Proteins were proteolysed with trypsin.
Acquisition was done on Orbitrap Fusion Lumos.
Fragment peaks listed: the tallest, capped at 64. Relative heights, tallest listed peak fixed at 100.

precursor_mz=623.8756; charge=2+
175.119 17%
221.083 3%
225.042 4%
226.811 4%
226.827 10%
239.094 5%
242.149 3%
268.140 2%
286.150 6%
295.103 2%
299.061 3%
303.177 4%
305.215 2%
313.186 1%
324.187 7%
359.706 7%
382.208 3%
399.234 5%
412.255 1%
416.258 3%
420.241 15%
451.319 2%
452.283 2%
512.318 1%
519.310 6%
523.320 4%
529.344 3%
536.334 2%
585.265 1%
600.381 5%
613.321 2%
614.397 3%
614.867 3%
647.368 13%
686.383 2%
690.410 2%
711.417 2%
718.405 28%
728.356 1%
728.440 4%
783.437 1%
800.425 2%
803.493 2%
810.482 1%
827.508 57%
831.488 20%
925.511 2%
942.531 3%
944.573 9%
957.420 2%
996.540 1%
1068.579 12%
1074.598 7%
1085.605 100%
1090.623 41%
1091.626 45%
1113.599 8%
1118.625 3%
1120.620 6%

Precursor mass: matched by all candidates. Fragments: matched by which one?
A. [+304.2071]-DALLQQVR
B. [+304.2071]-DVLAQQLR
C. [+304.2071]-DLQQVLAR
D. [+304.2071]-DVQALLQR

D, i.e. [+304.2071]-DVQALLQR. Counting the matched b and y ions gives 3 for A, 7 for B, 3 for C and 13 for D.

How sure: 99%
Annotated peaks: 175.119 y1+ +R, 303.177 y2+ +Q, 416.258 y3+ +L, 529.344 y4+ +L, 600.381 y5+ +A, 728.440 y6+ +Q, 827.508 y7+ +V, 420.241 b1+ +[+304.2071]-D, 519.310 b2+ +V, 647.368 b3+ +Q, 718.405 b4+ +A, 831.488 b5+ +L, 944.573 b6+ +L, 286.150 y2-NH3+, 399.234 y3-NH3+, 512.318 y4-NH3+, 711.417 y6-NH3+, 810.482 y7-NH3+, 690.410 a4+, 803.493 a5+, 614.867 precursor-H2O++, 313.186 int QAL, 412.255 int VQAL, 305.215 intact tag